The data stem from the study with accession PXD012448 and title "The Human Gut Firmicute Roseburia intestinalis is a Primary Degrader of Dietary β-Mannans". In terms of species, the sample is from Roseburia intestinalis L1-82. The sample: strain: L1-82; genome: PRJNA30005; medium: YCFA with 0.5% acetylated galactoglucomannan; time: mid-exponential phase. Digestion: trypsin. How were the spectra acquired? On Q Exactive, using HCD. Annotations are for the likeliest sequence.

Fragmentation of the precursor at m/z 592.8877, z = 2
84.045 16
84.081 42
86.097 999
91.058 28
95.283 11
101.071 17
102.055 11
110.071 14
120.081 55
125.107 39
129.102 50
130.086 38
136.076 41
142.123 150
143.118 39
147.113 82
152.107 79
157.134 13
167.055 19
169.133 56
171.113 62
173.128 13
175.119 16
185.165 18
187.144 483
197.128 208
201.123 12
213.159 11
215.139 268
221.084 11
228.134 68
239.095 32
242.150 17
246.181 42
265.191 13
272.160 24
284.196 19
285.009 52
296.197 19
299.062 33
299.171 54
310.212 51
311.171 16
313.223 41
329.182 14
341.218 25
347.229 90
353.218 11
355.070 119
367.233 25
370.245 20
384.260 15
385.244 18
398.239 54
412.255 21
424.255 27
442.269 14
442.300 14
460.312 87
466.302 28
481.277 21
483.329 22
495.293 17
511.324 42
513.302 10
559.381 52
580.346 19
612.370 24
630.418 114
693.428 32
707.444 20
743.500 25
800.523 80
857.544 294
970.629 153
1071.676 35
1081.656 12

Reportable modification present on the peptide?
None to report.

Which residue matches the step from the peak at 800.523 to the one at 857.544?
Delta = 57.021; match: glycine (G) (residue mass 57.021).

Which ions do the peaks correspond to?
147.113: y1 +K; 246.181: y2 +V; 347.229: y3 +T; 460.312: y4 +L; 559.381: y5 +V; 630.418: y6 +A; 743.500: y7 +L; 800.523: y8 +G; 857.544: y9 +G; 970.629: y10 +L; 1071.676: y11 +T; 215.139: b2 +LT; 385.244: b4 +LG; 442.269: b5 +G; 129.102: y1-H2O; 130.086: y1-NH3; 442.300: y4-H2O; 197.128: b2-H2O; 310.212: b3-H2O; 367.233: b4-H2O; 424.255: b5-H2O; 707.444: b8-H2O; 187.144: a2; 143.118: int LG-CO; 171.113: int LG; 173.128: int TV-CO; 185.165: int VL-CO; 201.123: int TV; 213.159: int VL; 228.134: int LGG; 242.150: int GLA; 272.160: int TLG; 284.196: int LAV; 299.171: int GGLA; 329.182: int TLGG; 341.218: int LGGL; 84.081: imm(K-NH3); 86.097: imm(L/I)

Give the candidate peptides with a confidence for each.
LTLGGLAVLTVK
Reliability: secure, 99%
Other candidates: n/a